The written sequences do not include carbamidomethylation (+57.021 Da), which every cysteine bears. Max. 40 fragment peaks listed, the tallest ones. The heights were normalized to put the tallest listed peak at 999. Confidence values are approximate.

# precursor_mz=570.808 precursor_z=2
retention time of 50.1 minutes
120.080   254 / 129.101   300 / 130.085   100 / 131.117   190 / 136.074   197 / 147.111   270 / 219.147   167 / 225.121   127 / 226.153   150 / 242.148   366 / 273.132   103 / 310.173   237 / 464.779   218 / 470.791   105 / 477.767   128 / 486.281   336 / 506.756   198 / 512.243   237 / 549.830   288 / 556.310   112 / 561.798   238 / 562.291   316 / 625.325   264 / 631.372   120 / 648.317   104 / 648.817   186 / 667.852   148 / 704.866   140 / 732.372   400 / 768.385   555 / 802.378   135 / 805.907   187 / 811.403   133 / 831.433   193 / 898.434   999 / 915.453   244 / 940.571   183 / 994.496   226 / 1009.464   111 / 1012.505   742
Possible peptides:
1. KPFPDFVYK (prob. 99%)
PTMs: none | Formula: C58H81N11O13 | Theoretical neutral mass: 1139.6015 Da | Explained intensity: 59% | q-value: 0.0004 | Source protein: Dihydropyrimidinase-related protein 2 (DPYSL2, Q16555) | Measured neutral mass: 1139.601 Da
Peak annotations: 147.111 -> y1, 310.173 -> y2, 556.310 -> y4, 768.385 -> y6, 915.453 -> y7, 1012.505 -> y8, 506.756 -> y8++, 226.153 -> b2, 732.372 -> b6, 831.433 -> b7, 994.496 -> b8, 129.101 -> y1-H2O, 130.085 -> y1-NH3, 898.434 -> y7-NH3, 561.798 -> parent-H2O++, 562.291 -> parent-NH3++, 120.080 -> immonium F, 136.074 -> immonium Y

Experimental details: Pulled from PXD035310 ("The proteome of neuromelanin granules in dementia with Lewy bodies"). The sample originates from Homo sapiens. Proteins were digested with trypsin. Data were collected with HCD fragmentation on Orbitrap Fusion Lumos.